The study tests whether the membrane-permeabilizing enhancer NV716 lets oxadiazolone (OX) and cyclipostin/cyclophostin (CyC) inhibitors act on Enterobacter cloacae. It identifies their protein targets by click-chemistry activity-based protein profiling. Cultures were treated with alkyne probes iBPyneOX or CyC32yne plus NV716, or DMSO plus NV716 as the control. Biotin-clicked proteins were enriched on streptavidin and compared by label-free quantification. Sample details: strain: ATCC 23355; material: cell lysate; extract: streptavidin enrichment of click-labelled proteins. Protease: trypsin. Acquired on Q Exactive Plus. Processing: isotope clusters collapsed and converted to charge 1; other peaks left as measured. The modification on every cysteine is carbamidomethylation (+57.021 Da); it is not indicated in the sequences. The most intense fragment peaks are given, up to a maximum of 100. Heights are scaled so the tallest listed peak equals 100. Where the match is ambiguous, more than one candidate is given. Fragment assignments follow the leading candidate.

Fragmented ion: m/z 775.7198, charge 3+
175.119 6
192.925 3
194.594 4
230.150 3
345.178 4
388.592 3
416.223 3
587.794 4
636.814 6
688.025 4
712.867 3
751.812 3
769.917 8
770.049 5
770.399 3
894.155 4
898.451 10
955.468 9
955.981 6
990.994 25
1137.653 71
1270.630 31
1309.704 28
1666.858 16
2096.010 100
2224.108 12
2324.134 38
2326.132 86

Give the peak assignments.
| m/z | ion |
|---|---|
| 175.119 | y1+ +R |
| 1137.653 | y10+ |
| 1309.704 | y12+ +GD |
| 712.867 | y13++ +D |
| 1666.858 | y15+ +EI |
| 898.451 | y16++ +E |
| 955.468 | y17++ +N |
| 990.994 | y18++ +A |
| 2096.010 | y19+ +D |
| 2224.108 | y20+ +K |
| 230.150 | b2+ +TK |
| 345.178 | b3+ +D |
| 770.049 | precursor-NH3+++ |

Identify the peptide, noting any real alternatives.
TKDANEEIDGDARPVTSHLTR (very high, 99%)

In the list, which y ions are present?
y1, y10, y12, y13, y15, y16, y17, y18, y19 and y20.

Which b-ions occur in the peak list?
b2 and b3.